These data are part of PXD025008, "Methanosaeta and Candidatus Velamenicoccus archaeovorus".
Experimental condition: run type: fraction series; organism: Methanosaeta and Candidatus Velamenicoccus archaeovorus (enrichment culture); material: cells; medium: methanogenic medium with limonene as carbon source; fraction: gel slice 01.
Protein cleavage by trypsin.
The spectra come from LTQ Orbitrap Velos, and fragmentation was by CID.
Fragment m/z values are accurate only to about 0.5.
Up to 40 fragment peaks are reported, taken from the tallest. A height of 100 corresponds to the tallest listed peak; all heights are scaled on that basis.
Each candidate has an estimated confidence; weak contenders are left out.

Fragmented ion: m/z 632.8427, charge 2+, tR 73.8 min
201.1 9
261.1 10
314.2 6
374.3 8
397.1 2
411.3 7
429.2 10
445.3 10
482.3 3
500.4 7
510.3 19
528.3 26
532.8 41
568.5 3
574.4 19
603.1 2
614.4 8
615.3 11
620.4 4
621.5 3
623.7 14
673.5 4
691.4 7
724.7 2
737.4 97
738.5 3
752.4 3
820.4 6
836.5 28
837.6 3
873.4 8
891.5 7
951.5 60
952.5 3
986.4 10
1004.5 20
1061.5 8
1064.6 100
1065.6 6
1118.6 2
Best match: SILDVYEALGGK
Match confidence: confident, 99%
Lower-ranked matches: nothing close
Modified residues: none | Chemical formula: C57H93N13O19 | Calculated monoisotopic mass: 1263.6711 Da | Precursor error: -0.2 ppm | Matched intensity: 93% | Observed mass: 1263.671 Da | Residues the ladder does not order: S1-I2
Fragment annotation: 1064.6 [y(10)] | 737.4 [y(7)] | 951.5 [y(9)] | 532.8 [y(10)^2] | 836.5 [y(8)] | 528.3 [b(5)] | 1004.5 [b(9)] | 574.4 [y(6)] | 510.3 [b(5)-H2O] | 623.7 [parent-H2O^2] | 261.1 [y(3)] | 429.2 [b(4)] | 445.3 [y(5)] | 986.4 [b(9)-H2O] | 201.1 [b(2)] | 374.3 [y(4)] | 1061.5 [b(10)] | 873.4 [b(8)-H2O] | 500.4 [a(5)] | 411.3 [b(4)-H2O] | 691.4 [b(6)] | 891.5 [b(8)] | 820.4 [b(7)] | 1065.6 [y(10) isotope] | 314.2 [b(3)] | 673.5 [b(6)-H2O] | 837.6 [y(8) isotope] | 952.5 [y(9) isotope] | 738.5 [y(7) isotope] | 1118.6 [b(11)]